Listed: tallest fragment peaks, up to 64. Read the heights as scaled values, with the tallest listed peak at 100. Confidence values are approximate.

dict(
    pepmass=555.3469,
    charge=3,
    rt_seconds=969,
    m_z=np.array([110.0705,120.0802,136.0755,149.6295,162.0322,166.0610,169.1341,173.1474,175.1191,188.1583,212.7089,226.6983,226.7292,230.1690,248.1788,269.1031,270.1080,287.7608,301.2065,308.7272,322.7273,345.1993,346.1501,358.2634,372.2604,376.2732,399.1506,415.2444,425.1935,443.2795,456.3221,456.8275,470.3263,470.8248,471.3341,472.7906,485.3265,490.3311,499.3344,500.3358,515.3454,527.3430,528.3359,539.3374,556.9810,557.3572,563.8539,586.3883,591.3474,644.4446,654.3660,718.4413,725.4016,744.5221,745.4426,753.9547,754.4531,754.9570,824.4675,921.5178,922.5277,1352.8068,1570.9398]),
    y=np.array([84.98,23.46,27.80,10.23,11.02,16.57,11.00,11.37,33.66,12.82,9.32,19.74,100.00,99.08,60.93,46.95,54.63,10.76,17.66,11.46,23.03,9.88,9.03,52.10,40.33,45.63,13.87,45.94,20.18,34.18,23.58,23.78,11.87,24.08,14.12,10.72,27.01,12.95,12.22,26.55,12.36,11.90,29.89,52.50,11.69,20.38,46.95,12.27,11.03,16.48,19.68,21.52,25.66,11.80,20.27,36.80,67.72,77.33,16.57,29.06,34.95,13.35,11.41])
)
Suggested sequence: [+229.1629]-GK[+229.1629]VPVADYK[+229.1629] 99%
Modifications: a TMT 6/10/11-plex tag on the N-terminus, a TMT 6/10/11-plex tag on K2 and a TMT 6/10/11-plex tag on K9; Elemental formula: C69[13C]12H133N14[15N]3O19; Monoisotopic mass: 1663.0277 Da; Precursor error: -5.3 ppm; Matched intensity: 26%; Bond coverage: 7 of 8; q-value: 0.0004; Precursor neutral mass: 1663.019 Da; Residues the ladder does not order: G1-K2
Interpreted peaks:
136.0755: imm(Y)
230.1690: cleaved tag
322.7273: b2++
358.2634: y1-H2O+
372.2604: b3++
376.2732: y1+
470.3263: b5++
539.3374: y2+
644.4446: b2+
654.3660: y3+
725.4016: y4+
824.4675: y5+
921.5178: y6+

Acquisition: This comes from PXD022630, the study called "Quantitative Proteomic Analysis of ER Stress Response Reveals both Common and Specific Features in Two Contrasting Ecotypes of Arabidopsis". Biological source: Arabidopsis thaliana. Experimental condition: material: whole seedlings. Enzyme: trypsin. MS2 spectra: HCD, acquired on Q Exactive.